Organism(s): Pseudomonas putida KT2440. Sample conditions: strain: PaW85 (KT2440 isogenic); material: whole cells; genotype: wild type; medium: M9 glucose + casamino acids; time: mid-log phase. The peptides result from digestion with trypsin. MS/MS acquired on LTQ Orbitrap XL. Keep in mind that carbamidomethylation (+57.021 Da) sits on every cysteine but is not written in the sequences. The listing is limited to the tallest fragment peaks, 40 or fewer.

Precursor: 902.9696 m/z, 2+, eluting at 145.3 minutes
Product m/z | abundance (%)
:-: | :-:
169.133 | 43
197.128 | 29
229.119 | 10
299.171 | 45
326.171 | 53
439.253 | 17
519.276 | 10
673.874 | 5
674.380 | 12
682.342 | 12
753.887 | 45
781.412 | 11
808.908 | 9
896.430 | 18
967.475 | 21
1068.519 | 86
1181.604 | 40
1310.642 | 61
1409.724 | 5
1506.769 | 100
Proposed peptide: IGQPVEITADVYGSEVK, firm, 99%
Molecular formula: C80H129N19O28; Calculated mass: 1803.9254 Da; Mass error: -0.4 ppm; Intensity explained: 97%; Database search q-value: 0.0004; Neutral mass: 1803.925 Da; Order not fixed by the main ion series: I1-Q3, G13-K17
Fragment annotation:
  169.13 int PV-28
  197.13 int PV
  229.12 int VE
  299.17 b3
  326.17 int PVE
  439.25 int PVEI
  519.28 y5
  682.34 y6
  753.89 y14^2
  781.41 y7
  808.91 y15-18^2
  896.43 y8
  967.48 y9
  1068.52 y10
  1181.60 y11
  1310.64 y12
  1409.72 y13
  1506.77 y14